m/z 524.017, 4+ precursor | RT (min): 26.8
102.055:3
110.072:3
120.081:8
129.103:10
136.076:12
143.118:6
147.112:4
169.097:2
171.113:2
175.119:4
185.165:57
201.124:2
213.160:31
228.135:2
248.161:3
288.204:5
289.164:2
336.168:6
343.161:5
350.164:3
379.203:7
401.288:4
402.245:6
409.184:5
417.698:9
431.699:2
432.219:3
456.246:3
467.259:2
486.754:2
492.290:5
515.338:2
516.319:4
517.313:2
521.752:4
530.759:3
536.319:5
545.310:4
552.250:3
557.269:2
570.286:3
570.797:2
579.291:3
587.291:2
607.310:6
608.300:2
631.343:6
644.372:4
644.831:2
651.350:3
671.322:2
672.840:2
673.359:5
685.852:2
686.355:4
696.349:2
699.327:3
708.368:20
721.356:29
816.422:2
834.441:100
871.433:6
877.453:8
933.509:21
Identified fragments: {"a1": 102.055, "H immonium": 110.072, "Y immonium": 136.076, "y1": 175.119, "a2": 201.124, "y2": 289.164, "y3": 402.245, "y4": 515.338, "b9-18^2+": 521.752, "b9^2+": 530.759, "b10-18^2+": 570.286, "b10^2+": 579.291, "y5": 644.372}
Likeliest peptide: EVLHVHEDTPYEEILNR (strong)
Modifications: none; Chemical formula: C92H141N25O31; Monoisotopic mass: 2092.0225 Da; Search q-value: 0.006; Protein match: Inosine-5'-monophosphate dehydrogenase (guaB, Q6M0Y5); Protein's organism: Methanococcus maripaludis; Order taken from the database: E1-T9, Y11-E12
Probable co-eluting peptide: IVINDIMTK (2+), giving y1 147.112, b2 213.160, y2 248.161, y3 379.203, y4 492.290, y6 721.356, y7 834.441, y8 933.509

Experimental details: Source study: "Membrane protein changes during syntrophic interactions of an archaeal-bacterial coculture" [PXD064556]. The study's record names Nitratidesulfovibrio vulgaris str. Hildenborough and Methanococcus maripaludis S2. Sample details: treatment: monoculture; material: whole cells; medium: CCMA medium, anaerobic, 37 °C; time: stationary phase. Proteolysis: trypsin. Fragmentation was carried out by HCD, with Orbitrap Exploris 480 as the instrument.